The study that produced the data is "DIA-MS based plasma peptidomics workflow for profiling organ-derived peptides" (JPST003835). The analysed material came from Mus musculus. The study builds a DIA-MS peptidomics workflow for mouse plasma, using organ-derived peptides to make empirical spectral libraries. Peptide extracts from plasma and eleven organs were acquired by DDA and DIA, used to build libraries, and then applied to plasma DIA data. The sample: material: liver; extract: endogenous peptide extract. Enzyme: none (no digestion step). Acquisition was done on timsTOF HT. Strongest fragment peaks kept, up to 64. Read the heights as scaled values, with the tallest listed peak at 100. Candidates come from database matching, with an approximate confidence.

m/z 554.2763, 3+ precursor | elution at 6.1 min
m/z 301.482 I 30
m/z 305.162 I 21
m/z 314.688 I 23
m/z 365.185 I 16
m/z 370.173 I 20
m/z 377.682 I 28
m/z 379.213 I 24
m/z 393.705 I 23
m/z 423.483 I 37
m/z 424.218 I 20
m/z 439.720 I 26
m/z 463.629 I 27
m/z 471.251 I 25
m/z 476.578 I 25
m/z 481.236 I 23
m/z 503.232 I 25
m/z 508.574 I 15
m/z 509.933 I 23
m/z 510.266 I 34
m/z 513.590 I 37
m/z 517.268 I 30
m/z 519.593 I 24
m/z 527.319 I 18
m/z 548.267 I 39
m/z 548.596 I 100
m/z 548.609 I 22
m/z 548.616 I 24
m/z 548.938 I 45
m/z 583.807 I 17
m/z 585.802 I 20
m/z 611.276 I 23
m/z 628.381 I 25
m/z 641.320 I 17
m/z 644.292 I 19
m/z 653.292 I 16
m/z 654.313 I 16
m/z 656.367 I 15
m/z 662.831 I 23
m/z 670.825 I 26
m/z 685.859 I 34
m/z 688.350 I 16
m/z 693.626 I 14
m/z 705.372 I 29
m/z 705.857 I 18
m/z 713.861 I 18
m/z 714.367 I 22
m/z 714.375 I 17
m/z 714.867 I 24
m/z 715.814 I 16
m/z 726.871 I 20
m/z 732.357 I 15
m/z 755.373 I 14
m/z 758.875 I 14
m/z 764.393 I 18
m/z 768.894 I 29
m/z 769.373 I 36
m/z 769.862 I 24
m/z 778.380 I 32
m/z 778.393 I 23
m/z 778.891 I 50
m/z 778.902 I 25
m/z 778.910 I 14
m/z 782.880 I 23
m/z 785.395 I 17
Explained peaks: 503.232 y9^2; 656.367 b6; 785.395 b7 +E; 585.802 b10^2 +QEK; 713.861 b13^2 +QAG; 778.380 b14^2 +E; 424.218 b4-H2O; 641.320 b11-NH3^2; 769.373 b14-H2O^2; 769.862 b14-NH3^2; 548.267 p-H2O^3; 548.596 p-NH3^3; 714.367 b13^2 iso1; 714.867 b13^2 iso2
Leading candidate: PSKETIEQEKQAGES
Assignment confidence: highly likely
Modifications: none; Elemental formula: C68H113N19O29; Monoisotopic mass: 1659.7952 Da; Mass error: +7.2 ppm; Share of listed intensity explained: 26%; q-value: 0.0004; Protein: Thymosin beta-4 (Tmsb4x, P20065); Position in protein: 36-50; Taxon: Mus musculus; Measured neutral mass: 1659.807 Da